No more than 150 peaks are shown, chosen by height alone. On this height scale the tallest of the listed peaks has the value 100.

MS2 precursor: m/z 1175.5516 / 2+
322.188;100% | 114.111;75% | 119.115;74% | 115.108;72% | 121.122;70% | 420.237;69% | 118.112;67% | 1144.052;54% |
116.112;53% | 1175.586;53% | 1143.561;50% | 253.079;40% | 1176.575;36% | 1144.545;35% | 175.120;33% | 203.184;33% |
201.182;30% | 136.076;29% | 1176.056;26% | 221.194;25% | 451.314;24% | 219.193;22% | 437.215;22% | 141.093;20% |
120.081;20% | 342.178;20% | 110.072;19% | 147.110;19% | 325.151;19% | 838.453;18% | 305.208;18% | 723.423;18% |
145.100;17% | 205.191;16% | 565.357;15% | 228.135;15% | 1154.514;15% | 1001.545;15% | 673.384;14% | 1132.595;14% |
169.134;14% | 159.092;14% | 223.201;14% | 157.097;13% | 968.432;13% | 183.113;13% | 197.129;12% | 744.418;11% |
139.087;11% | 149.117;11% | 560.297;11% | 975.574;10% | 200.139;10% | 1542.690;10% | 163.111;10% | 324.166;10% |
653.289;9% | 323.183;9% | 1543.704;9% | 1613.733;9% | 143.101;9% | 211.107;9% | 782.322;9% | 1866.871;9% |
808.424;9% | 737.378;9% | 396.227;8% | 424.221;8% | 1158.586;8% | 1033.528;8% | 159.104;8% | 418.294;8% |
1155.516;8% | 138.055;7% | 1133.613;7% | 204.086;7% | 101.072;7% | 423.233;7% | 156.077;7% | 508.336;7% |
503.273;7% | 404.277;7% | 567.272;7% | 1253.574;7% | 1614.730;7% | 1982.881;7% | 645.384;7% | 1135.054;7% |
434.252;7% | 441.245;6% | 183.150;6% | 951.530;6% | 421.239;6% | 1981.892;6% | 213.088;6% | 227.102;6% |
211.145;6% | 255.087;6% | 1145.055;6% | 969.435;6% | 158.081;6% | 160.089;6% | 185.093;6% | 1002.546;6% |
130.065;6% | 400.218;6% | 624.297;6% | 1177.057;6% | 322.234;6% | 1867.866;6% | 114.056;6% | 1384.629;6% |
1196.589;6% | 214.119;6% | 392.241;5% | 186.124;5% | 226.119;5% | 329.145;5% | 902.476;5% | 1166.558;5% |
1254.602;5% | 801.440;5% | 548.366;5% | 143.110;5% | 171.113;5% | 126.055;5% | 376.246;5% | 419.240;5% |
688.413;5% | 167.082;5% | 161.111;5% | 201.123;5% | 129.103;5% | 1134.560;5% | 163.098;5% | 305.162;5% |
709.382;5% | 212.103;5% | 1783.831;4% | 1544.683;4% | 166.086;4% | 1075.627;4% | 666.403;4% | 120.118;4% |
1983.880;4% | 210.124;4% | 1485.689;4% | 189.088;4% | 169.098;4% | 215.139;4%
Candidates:
#1 [iTRAQ8plex]-DM[Oxidation]GLAGTMVWSVETDDFR (0.99)
PTMs: an iTRAQ 8-plex tag on the N-terminus and oxidation on M2 | Molecular formula: C94[13C]7H156N25[15N]O34S2 | Mass error: -1.6 ppm | Intensity explained: 45% | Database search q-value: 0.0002 | From protein: Chitinase (C7M84_014266, A0A3R7LZP9) | Residues: 328-345 | Taxon: Penaeus vannamei | Order not fixed by the main ion series: S11-V12, T14-D15
Peaks accounted for:
322.188: y2
114.111: reporter ion
119.115: reporter ion
115.108: reporter ion
121.122: reporter ion
420.237: b1
118.112: reporter ion
116.112: reporter ion
1143.561: parent-CH4SO++
175.120: y1
437.215: y3
1154.514: y9
673.384: b4-CH4SO
1132.595: b9-CH4SO
159.092: imm(W)
968.432: y8
744.418: b5-CH4SO
560.297: b3-CH4SO
1542.690: y13
653.289: y5
1543.704: y13 iso1
1613.733: y14
782.322: y6
1866.871: y17-CH4SO
808.424: b5
737.378: b4
1033.528: b8-CH4SO
1155.516: y9 iso1
567.272: b2
1253.574: y10
1614.730: y14 iso1
421.239: b1 iso1
969.435: y8 iso1
624.297: b3
1867.866: y17-CH4SO iso1
1384.629: y11
1196.589: b9
392.241: a1
1166.558: parent-H2O++
801.440: b6-CH4SO
305.162: y2-NH3
709.382: a4
1783.831: y16
120.118: reporter ion
1485.689: y12

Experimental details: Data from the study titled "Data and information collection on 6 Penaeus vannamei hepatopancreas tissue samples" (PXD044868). Source species: Penaeus vannamei. Recorded for this sample: material: hepatopancreas; treatment: white spot syndrome virus infection; time: 12 h post infection. Enzymatic digestion was performed using trypsin. The mass spectrometer used for acquisition was Q Exactive HF.